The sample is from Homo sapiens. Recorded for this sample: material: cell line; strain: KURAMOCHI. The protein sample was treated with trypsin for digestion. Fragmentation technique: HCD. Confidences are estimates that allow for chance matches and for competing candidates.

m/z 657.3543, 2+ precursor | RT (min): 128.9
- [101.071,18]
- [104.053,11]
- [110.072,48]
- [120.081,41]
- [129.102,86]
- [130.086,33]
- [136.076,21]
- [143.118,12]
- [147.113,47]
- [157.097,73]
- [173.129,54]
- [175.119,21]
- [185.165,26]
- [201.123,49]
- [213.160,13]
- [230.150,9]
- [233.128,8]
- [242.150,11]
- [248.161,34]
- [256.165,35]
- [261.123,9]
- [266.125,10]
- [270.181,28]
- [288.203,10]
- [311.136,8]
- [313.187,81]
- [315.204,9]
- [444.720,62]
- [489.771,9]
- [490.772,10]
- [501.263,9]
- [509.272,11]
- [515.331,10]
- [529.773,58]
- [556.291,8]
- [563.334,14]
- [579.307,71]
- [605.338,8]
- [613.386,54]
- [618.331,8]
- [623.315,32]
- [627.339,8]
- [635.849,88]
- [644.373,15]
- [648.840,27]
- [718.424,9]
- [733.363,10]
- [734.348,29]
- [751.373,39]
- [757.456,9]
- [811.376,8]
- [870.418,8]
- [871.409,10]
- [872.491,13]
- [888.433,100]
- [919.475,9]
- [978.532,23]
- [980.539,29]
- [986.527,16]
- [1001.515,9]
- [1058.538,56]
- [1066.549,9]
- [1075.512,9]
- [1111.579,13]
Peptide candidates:
  (+43.01)-LVGIHQNGGFTK (99%)
Modifications: carbamylation on the N-terminus | Precursor error: +4.0 ppm | Matched intensity: 64% | Bond coverage: 10 of 11 | Protein match: Protein wntless homolog (WLS, Q5T9L3) | Protein's organism: Homo sapiens | Precursor neutral mass: 1312.694 Da
Matched peaks: y1 +K at 147.113, y2 +T at 248.161, y5 +GGF at 509.272, y6 +N at 623.315, y7 +Q at 751.373, y8 +H at 888.433, y8++ at 444.720, y9 +I at 1001.515, y9++ at 501.263, y10 +G at 1058.538, y10++ at 529.773, y11++ +V at 579.307, b1 +(+43.01)-L at 157.097, b2 +V at 256.165, b3 +G at 313.187, b5 +IH at 563.334, b9 at 919.475, b10 +F at 1066.549, y1-NH3 at 130.086, y2-H2O at 230.150, y7-H2O at 733.363, y7-NH3 at 734.348, y8-H2O at 870.418, y8-NH3 at 871.409, a1 at 129.102, precursor-NH3++ at 648.840, int. HQ at 266.125, int. VGI at 270.181, immonium Q at 101.071, immonium H at 110.072, immonium F at 120.081